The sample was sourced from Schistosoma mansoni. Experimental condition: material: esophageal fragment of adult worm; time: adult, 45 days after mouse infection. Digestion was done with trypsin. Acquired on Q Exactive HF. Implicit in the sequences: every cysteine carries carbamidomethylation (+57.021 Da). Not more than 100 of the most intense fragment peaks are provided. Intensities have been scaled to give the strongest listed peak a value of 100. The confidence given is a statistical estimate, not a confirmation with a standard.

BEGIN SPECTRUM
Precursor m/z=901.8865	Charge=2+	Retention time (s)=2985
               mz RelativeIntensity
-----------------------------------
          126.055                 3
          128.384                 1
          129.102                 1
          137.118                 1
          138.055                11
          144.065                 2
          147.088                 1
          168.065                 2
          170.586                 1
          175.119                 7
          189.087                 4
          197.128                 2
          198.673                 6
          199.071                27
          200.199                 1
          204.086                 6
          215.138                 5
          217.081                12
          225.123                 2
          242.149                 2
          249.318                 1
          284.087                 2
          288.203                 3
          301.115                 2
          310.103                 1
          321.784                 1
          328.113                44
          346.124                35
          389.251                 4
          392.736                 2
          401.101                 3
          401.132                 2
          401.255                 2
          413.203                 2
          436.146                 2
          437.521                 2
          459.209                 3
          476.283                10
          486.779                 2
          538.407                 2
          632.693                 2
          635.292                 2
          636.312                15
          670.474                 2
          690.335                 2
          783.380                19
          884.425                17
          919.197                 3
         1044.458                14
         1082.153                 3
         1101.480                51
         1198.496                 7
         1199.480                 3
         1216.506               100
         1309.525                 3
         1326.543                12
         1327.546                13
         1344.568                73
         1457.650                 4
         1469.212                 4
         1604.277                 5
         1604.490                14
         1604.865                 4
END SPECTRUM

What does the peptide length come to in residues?
Residue count: 15.

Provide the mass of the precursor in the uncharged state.
Result 1801.758 Da; calc: (m/z − 1.00728) × 2.

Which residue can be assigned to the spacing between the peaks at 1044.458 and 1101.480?
The difference is 57.022, which corresponds to glycine (G), residue mass 57.021.

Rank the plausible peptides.
1) DTEIQN(+0.98)GCTFCSTIR (very strong)

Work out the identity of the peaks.
  175.119 y1+
  288.203 y2+
  389.251 y3+
  476.283 y4+
  636.312 y5+
  783.380 y6+
  884.425 y7+
  1044.458 y8+
  1101.480 y9+
  1216.506 y10+
  1344.568 y11+
  1457.650 y12+
  217.081 b2+
  346.124 b3+
  459.209 b4+
  1198.496 y10-H2O+
  1199.480 y10-NH3+
  1326.543 y11-H2O+
  1327.546 y11-NH3+
  199.071 b2-H2O+
  328.113 b3-H2O+
  189.087 a2+
  197.128 internal TI-H2O
  215.138 internal TI
  242.149 internal IQ
  301.115 internal QN(+0.98)G

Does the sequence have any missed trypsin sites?
Zero missed sites.

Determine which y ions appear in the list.
y1, y2, y3, y4, y5, y6, y7, y8, y9, y10, y11 and y12.

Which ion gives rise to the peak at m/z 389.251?
m/z 389.251 is labelled y3+, which refers to the last 3 residues (TIR), charge 1+.